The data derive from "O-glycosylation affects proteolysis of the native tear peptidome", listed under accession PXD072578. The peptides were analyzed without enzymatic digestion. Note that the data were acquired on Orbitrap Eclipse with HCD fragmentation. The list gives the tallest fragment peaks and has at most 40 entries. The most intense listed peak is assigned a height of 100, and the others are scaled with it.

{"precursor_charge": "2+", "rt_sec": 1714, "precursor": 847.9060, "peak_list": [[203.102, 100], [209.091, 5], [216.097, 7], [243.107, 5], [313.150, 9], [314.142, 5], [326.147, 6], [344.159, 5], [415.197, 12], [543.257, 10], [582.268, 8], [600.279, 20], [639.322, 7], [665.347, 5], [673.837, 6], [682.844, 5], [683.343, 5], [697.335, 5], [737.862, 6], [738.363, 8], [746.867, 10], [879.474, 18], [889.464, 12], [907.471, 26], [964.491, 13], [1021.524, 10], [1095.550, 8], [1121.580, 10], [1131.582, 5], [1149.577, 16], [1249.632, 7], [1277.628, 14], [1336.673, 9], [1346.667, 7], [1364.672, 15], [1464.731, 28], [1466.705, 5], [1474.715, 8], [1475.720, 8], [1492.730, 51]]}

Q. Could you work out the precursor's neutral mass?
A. First m/z − 1.00728, then × 2: 1693.797 Da.

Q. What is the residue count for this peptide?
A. 16 residues.

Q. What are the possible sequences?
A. EERQGPPLGGQQSQPS - very strong

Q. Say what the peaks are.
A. y(2) = 203.10, b(14) = 1492.73, a(14) = 1464.73, b(8) = 907.47, b(5) = 600.28, a(8) = 879.47, b(11) = 1149.58, b(13) = 1364.67, b(12) = 1277.63, b(9) = 964.49, b(8)-H2O = 889.46, b(3) = 415.20, a(11) = 1121.58, b(10) = 1021.52, b(14)(2+) = 746.87, b(4) = 543.26, a(13) = 1336.67, y(3)-H2O = 313.15, b(14)-NH3 = 1475.72, y(11) = 1095.55, b(14)-H2O = 1474.72, b(5)-H2O = 582.27, b(14)-NH3(2+) = 738.36, a(12) = 1249.63, b(12)(2+) = 639.32, b(13)-H2O = 1346.67, b(13)-H2O(2+) = 673.84, b(14)-H2O(2+) = 737.86, int(QQS-H2O) = 326.15, b(13)(2+) isotope = 683.34, b(13)(2+) = 682.84, y(3)-NH3 = 314.14, int(QQS) = 344.16, b(6) = 697.34